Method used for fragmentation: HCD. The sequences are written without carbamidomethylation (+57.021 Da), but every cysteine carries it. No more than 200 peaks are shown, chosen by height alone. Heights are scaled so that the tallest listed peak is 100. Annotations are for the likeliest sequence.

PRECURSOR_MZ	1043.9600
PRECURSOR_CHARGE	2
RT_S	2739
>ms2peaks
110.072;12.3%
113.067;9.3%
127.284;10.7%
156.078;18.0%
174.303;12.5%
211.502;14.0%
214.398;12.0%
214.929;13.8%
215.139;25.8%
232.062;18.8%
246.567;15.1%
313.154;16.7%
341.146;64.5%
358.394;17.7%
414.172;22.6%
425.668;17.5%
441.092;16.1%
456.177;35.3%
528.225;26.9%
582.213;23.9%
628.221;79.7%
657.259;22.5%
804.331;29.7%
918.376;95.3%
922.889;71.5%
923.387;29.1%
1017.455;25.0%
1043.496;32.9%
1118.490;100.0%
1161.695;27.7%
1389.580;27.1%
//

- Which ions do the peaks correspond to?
  1118.490 → y10+
918.376 → y8+
628.221 → int(PDQDGD)
922.889 → y17++
341.146 → int(PDQ)
456.177 → int(PDQD)
804.331 → y7+
923.387 → y17++ 13C
528.225 → y5+
215.139 → a2+
1017.455 → y9+
414.172 → y4+
657.259 → y6+
156.078 → y1+
110.072 → immonium H

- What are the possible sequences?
  ELPDQDGDVTVNFENSNGH (99%)

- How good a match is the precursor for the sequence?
  Theory gives m/z 1043.9511; the error is then +8.6 ppm.